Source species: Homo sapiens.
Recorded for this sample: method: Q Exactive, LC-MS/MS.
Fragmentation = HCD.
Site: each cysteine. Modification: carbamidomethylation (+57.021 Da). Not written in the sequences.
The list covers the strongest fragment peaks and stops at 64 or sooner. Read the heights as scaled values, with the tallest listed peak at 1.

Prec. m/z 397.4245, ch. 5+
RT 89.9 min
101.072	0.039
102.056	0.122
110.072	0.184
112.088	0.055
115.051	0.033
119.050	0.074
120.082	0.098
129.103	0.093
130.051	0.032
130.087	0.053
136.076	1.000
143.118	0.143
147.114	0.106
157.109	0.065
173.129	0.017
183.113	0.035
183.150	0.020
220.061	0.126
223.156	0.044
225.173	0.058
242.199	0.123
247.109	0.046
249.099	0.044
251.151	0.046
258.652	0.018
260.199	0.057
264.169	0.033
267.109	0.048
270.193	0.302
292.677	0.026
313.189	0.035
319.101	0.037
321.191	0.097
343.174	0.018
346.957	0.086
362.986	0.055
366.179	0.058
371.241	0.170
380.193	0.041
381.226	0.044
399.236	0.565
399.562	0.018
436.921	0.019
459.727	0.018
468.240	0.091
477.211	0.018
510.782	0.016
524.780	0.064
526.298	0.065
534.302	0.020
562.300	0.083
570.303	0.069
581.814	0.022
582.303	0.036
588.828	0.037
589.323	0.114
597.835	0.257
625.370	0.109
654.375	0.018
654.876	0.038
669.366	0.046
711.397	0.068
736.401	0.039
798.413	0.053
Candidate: RLEYGGLGREVQVEHIK - secure
Calculated monoisotopic mass: 1982.0698 Da
Precursor mass error: +8.2 ppm
Intensity explained: 72%
Bond coverage: 9 of 16
Source protein: Carboxymethylenebutenolidase homolog (CMBL, Q96DG6)
Fragment matches:
136.076  imm(Y)
399.236  b3
270.193  b2
597.835  y10^2+
110.072  imm(H)
371.241  a3
242.199  a2
102.056  imm(E)
589.323  y10-NH3^2+
625.370  y5
147.114  y1
129.103  y1-H2O
562.300  b4
711.397  y13^2+
526.298  y4
366.179  int VEH
260.199  y2
112.088  imm(R-NH3)
130.087  y1-NH3
267.109  int EH
251.151  int HI
381.226  b3-H2O
223.156  int HI-CO
249.099  int EH-H2O
380.193  int EHI
101.072  imm(Q)
736.401  y6-NH3
588.828  y10-H2O^2+
313.189  y5^2+
115.051  int GG
534.302  a4
654.375  y11^2+
343.174  int GRE